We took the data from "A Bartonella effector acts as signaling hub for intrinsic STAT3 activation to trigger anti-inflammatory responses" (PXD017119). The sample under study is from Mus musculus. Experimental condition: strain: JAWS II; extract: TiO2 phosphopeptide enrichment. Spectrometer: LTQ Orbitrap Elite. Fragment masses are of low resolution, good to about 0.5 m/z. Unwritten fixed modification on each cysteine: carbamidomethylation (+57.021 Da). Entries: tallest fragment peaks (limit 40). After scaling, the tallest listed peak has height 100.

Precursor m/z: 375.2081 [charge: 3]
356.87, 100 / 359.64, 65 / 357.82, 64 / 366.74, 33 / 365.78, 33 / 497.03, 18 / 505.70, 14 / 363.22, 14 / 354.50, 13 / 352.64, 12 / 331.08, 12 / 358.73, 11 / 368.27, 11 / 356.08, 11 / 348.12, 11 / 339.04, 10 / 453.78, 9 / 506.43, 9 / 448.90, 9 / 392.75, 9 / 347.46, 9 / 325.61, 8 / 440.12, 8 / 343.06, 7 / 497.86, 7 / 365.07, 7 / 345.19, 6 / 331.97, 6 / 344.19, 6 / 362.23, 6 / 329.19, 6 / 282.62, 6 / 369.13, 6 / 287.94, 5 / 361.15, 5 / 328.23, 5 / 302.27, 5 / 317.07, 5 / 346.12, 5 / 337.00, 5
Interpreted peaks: y(9)^2+ (505.70), a(3) (329.19)
Best hit: LKDS(+79.97)VLAGLK (confidence 60%) / something unlisted (confidence 40%)
Measured neutral mass: 1122.602 Da